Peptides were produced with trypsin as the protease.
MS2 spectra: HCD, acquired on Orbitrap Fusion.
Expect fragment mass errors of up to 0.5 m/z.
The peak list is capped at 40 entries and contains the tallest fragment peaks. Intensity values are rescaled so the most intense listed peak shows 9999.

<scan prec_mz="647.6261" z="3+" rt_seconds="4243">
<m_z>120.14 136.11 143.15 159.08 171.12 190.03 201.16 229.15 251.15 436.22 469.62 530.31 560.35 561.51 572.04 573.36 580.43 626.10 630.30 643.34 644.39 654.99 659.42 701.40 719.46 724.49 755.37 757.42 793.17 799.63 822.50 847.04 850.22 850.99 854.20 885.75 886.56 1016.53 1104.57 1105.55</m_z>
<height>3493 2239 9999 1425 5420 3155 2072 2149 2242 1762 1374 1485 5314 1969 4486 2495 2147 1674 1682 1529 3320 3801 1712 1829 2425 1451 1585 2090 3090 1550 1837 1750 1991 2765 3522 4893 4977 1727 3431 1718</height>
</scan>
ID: AVADFEYEMQLAHM(+15.99)NR
Estimated confidence: 99%
Modified residues: oxidation on M14
Monoisotopic mass: 1939.8557 Da
Share of listed intensity explained: 43%
Residues the ladder does not order: A1-V2, A3-D4, Y7-E8, M9-Q10, M14-R16
What each peak is:
436.22,y3
573.36,y4
644.39,y5
757.42,y6
1016.53,y8
654.99,y10++
719.46,y11++
793.17,y12++
171.12,b2
143.15,a2
885.75,y14++ or y7
120.14,Imm-F
136.11,Imm-Y